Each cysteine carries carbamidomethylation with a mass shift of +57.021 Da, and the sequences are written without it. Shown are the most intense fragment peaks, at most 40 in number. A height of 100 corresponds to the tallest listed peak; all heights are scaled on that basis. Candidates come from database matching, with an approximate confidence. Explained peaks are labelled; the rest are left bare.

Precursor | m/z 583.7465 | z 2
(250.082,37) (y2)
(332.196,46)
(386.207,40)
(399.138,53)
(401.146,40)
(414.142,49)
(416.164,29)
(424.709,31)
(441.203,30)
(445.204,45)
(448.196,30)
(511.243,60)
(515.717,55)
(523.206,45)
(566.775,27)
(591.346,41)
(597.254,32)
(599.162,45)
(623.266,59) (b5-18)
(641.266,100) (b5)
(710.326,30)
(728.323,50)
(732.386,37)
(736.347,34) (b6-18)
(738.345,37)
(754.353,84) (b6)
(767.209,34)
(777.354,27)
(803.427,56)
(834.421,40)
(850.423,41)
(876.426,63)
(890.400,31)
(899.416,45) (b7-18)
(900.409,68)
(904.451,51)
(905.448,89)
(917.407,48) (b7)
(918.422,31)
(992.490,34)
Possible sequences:
1. EICHTLYCA (60%)
2. another sequence or form (40%)
Neutral mass: 1165.478 Da

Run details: Proteins were proteolysed with trypsin.